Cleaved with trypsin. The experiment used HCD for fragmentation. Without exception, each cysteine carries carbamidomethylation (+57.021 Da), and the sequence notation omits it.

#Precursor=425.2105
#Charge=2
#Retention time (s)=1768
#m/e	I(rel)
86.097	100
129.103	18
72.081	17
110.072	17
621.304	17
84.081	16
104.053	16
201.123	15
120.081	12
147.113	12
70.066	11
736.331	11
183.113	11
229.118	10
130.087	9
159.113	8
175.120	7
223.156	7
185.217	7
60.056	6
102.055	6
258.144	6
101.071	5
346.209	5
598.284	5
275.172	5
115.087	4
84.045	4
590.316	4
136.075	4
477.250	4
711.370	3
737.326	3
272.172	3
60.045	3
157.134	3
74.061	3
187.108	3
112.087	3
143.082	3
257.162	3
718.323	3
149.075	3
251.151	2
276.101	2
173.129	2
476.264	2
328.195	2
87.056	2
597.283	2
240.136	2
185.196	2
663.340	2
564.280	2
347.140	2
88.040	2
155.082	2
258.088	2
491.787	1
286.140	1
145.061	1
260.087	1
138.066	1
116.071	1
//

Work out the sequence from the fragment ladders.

Precursor m/z 425.2105 at 2+ works out to 848.406 Da neutral mass.

y-ion ladder, read starting at the C-terminus, from H2O plus a proton (19.018):
y1 147.113: +128.095 = K
y2 275.172: +128.059 = Q
y3 346.209: +71.037 = A
y4 477.250: +131.041 = M
y5 564.280: +87.030 = S
y6 621.304: +57.024 = G
y7 736.331: +115.027 = D
Going from the last y ion to the whole peptide (MH+): 113.08 = L/I

b series, read from the N-terminus, starting from a proton (1.007):
b2 229.118: +228.111 = maybe D + L/I, or E + V, or M + P; order not shown
b3 286.140: +57.022 = G

The spectrum is assigned to LDGSMAQK, calculated mass 848.406 Da. These steps cannot tell L from I.

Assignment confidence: 99%
Peak annotations: 60.045 = S immonium; 84.045 = Q-NH3 immonium; 84.081 = K-NH3 immonium; 86.097 = L/I immonium; 88.040 = D immonium; 101.071 = Q immonium; 104.053 = M immonium; 129.103 = y1-H2O; 130.087 = y1-NH3; 145.061 = internal GS; 147.113 = y1; 201.123 = a2; 229.118 = b2; 257.162 = y2-H2O; 258.144 = a3; 260.087 = internal DGS; 275.172 = y2; 276.101 = internal GSM; 286.140 = b3; 346.209 = y3; 347.140 = internal GSMA; 477.250 = y4; 564.280 = y5; 621.304 = y6; 718.323 = y7-H2O; 736.331 = y7